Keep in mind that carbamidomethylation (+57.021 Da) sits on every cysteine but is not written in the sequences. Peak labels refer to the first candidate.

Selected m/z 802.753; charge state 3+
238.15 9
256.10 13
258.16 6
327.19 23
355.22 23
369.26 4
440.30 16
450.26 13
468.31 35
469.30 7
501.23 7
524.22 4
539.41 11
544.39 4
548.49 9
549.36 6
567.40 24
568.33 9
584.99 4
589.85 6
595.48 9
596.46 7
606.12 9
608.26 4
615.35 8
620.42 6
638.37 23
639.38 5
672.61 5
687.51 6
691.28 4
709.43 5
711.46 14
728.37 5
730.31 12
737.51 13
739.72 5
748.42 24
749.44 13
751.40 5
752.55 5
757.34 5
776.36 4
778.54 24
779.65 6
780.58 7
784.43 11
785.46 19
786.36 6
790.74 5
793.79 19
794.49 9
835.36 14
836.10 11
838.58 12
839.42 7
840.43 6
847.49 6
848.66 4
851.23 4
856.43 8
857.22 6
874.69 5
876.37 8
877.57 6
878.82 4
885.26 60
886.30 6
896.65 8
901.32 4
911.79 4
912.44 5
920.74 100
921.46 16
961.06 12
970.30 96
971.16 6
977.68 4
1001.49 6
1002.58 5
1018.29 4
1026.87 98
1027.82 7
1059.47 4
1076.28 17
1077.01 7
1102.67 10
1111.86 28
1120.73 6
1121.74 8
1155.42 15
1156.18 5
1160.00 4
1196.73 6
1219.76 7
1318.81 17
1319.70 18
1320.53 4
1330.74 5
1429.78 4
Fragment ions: 238.15 -> b3-H2O, 256.10 -> b3, 327.19 -> a4, 355.22 -> b4, 440.30 -> a5, 450.26 -> b5-H2O, 468.31 -> b5, 469.30 -> b5 isotope, 539.41 -> a6, 548.49 -> y9++, 567.40 -> b6, 568.33 -> b6 isotope, 606.12 -> y10++, 620.42 -> b7-H2O, 638.37 -> b7, 639.38 -> b7 isotope, 709.43 -> a8, 711.46 -> y6, 737.51 -> b8, 778.54 -> y13++, 835.36 -> y14++, 885.26 -> y15++, 920.74 -> y16++, 921.46 -> y8-H2O, 961.06 -> y17-H2O++, 970.30 -> y17++, 1026.87 -> y18++, 1076.28 -> y19++, 1102.67 -> y20-H2O++, 1111.86 -> y20++, 1155.42 -> y21++, 1196.73 -> b12
Sequence: PSAVLVAVNTEDDREVSQHIAR [confident]
Modified residues: none | Elemental formula: C101H168N32O36 | Share of listed intensity explained: 61% | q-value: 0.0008 | Measured neutral mass: 2405.237 Da | Cleavage: one end was not made by the enzyme

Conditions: The biological source of the sample is Cutibacterium granulosum DSM 20700. The digesting enzyme was trypsin. The instrument was Orbitrap Fusion Lumos, and the fragmentation method was CID. Fragments were measured at unit resolution, so match them within 0.5 m/z.